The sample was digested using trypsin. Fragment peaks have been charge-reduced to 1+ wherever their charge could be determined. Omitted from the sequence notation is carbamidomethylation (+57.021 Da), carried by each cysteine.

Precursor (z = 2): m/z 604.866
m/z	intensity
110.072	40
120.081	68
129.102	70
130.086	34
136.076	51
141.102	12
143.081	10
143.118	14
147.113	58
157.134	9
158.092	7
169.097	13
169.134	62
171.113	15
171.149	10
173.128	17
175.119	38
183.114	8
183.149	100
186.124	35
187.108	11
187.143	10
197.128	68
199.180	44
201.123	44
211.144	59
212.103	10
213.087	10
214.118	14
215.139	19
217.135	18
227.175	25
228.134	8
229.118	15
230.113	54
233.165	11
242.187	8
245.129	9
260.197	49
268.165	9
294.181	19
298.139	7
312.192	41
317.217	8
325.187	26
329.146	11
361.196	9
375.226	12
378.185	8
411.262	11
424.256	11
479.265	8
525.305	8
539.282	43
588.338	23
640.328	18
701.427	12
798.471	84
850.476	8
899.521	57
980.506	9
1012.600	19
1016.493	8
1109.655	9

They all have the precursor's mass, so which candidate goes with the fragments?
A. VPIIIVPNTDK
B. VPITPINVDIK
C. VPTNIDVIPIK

B - VPITPINVDIK. Series b and y, matched ions: 5 for A, 11 for B and 7 for C.

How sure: 99%
Explained peaks:
  129.102 y1-H2O
  130.086 y1-NH3
  147.113 y1
  169.134 a2
  197.128 b2
  242.187 y2-H2O
  260.197 y2
  294.181 PIT-H2O internal
  312.192 PIT internal
  325.187 PIN internal
  329.146 NVD internal
  375.226 y3
  411.262 b4
  424.256 PINV internal
  539.282 PINVD internal
  588.338 y5
  701.427 y6
  798.471 y7
  899.521 y8
  1012.600 y9
  1109.655 y10